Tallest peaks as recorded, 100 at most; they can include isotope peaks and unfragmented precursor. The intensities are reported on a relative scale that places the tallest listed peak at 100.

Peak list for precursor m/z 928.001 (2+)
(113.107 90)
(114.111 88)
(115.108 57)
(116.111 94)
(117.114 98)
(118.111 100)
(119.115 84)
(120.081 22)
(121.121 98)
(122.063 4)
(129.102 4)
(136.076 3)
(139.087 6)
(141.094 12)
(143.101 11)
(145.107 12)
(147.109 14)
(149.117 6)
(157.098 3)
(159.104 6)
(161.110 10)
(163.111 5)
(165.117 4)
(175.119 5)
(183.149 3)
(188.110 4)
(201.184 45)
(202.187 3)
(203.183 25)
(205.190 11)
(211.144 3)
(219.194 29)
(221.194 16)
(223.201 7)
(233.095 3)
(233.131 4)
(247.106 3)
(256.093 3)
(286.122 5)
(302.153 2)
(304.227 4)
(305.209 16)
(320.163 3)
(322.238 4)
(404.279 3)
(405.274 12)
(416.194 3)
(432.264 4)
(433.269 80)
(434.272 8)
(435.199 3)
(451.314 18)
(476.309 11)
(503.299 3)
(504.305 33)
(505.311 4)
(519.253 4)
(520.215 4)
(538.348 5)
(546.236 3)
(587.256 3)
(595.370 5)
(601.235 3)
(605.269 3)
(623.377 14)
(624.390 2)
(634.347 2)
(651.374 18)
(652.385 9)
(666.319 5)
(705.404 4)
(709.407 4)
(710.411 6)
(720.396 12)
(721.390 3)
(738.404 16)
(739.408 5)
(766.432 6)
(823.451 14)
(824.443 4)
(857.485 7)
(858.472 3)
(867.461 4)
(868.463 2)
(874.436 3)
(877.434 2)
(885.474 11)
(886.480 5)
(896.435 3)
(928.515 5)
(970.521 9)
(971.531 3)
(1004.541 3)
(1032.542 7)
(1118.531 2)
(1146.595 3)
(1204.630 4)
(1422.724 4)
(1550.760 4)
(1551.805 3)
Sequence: [iTRAQ8plex]-QAFSFFGGGGGSK[iTRAQ8plex] (99%)
Modified residues: an iTRAQ 8-plex tag on the N-terminus and an iTRAQ 8-plex tag on K13; Elemental formula: C71[13C]14H127N21[15N]2O23; Calculated mass: 1853.9886 Da; Matched intensity: 72%; Source protein: Cathepsin propeptide inhibitor domain-containing protein (PTTT1_LOCUS478, A0A8J9SWT6); Location: 563-575; Observed mass: 1853.987 Da
Annotated peaks: 451.314 [y1], 538.348 [y2], 595.370 [y3], 709.407 [y5], 766.432 [y6], 823.451 [y7], 970.521 [y8], 1204.630 [y10], 1422.724 [y12], 433.269 [b1], 504.305 [b2], 651.374 [b3], 738.404 [b4], 885.474 [b5], 1032.542 [b6], 634.347 [b3-NH3], 720.396 [b4-H2O], 867.461 [b5-H2O], 405.274 [a1], 476.309 [a2], 623.377 [a3], 710.411 [a4], 1004.541 [a6], 305.209 [cleaved tag], 113.107 [reporter ion], 114.111 [reporter ion], 115.108 [reporter ion], 116.111 [reporter ion], 117.114 [reporter ion], 118.111 [reporter ion], 119.115 [reporter ion], 121.121 [reporter ion], 434.272 [b1 isotope], 505.311 [b2 isotope], 739.408 [b4 isotope], 868.463 [b5-H2O isotope], 886.480 [b5 isotope], 971.531 [y8 isotope]

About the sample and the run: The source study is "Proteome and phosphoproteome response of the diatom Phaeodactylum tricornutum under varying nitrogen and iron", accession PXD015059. The sample derives from Phaeodactylum tricornutum. Recorded for this sample: material: cells. Peptides were produced with trypsin as the protease. Note that the instrument was LTQ Orbitrap Velos.